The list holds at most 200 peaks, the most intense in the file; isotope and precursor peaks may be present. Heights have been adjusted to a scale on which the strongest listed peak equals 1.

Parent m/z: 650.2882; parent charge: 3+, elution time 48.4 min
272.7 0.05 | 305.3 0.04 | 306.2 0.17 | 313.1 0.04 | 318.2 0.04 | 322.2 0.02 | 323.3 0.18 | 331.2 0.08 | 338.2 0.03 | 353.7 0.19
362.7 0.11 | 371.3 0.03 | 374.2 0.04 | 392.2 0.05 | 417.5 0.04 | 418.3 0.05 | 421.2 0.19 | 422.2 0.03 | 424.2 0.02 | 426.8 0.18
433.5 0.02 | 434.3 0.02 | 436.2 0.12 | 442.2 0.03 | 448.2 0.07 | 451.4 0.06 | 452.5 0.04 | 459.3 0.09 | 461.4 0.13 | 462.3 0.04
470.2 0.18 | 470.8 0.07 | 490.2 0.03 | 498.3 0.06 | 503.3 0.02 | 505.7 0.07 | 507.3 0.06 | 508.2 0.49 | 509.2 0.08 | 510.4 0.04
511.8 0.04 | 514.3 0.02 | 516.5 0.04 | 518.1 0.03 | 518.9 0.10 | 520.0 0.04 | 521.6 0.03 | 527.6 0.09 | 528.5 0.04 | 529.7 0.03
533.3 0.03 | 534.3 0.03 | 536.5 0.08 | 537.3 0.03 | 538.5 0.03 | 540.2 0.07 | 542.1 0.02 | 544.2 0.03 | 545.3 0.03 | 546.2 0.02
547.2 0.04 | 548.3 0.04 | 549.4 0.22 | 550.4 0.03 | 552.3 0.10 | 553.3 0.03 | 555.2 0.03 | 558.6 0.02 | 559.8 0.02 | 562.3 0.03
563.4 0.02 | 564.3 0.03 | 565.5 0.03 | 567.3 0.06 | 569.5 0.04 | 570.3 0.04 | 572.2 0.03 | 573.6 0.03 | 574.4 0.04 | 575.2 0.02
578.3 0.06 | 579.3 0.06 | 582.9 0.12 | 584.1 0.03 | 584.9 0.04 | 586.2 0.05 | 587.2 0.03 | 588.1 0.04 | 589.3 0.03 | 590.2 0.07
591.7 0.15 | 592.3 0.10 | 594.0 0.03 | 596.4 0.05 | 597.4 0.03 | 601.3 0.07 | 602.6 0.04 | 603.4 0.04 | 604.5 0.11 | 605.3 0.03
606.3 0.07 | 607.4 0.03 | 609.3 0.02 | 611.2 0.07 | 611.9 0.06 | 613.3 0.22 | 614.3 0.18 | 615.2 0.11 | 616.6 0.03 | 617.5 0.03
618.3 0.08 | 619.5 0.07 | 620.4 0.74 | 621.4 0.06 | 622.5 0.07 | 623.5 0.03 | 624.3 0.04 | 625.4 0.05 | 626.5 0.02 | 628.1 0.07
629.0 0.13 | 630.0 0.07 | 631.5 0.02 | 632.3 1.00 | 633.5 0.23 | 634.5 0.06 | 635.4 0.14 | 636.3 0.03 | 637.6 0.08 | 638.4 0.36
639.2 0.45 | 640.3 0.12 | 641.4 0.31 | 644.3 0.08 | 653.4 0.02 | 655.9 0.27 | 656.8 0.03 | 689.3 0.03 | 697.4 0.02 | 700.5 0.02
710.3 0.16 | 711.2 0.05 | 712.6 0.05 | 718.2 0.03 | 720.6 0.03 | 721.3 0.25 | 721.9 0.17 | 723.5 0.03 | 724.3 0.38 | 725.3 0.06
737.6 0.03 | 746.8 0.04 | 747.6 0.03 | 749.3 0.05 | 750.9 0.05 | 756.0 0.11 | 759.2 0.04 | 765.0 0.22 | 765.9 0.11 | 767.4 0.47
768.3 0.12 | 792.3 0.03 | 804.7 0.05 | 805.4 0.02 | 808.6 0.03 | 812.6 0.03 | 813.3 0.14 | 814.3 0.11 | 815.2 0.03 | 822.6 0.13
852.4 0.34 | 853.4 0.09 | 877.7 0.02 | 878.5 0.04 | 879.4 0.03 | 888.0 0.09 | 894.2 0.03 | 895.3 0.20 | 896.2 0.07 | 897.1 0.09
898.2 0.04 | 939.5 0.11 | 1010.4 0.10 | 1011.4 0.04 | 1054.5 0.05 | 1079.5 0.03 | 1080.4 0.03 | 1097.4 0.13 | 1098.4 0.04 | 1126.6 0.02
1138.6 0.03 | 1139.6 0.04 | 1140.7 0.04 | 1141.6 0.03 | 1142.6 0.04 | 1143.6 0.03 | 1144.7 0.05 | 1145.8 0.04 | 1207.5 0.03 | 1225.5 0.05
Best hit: [TMTpro]-SC[Carbamidomethyl]TAQSDQGAMSDMR, 99%
Chemical formula: C68[13C]7H126N22[15N]2O30S3
Error: +0.9 ppm
Share of listed intensity explained: 43%
Cleavages seen: 14 of 14
Observed mass: 1947.843 Da
Residues the ladder does not order: none
Fragment annotation: y2 = 306.2; b1 = 392.2; y3 = 421.2; y3 iso1 = 422.2; y4 = 508.2; y4 iso1 = 509.2; b7-H2O++ = 518.9; y10++ = 549.4; b2 = 552.3; b2 iso1 = 553.3; b8-H2O++ = 582.9; b8++ = 591.7; y11++ = 613.3; b9++ = 620.4; b3-H2O = 635.4; b3-H2O iso1 = 636.3; y5 = 639.2; y5 iso1 = 640.3; b3 = 653.4; b10++ = 655.9; y6 = 710.3; y6 iso1 = 711.2; b11++ = 721.3; b4 = 724.3; b4 iso1 = 725.3; b12-H2O++ = 756.0; b12++ = 765.0; y7 = 767.4; y7 iso1 = 768.3; b13-H2O++ = 813.3; b13++ = 822.6; b5 = 852.4; b5 iso1 = 853.4; b14++ = 888.0; y8 = 895.3; y8 iso1 = 896.2; b6 = 939.5; y9 = 1010.4; y9 iso1 = 1011.4; b7 = 1054.5; y10 = 1097.4; y10 iso1 = 1098.4; y11 = 1225.5

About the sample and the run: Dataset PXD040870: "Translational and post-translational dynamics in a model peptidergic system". The sample is from Rattus norvegicus. Conditions of this sample: strain: Sprague Dawley; material: supraoptic nucleus (neuronal cell bodies); group: treatments mixed within TMT plex: control and 48 h water deprivation; fraction: 13. Enzyme: trypsin. Instrument: Orbitrap Fusion Lumos; fragmentation: CID. Fragment tolerance: 0.5 m/z.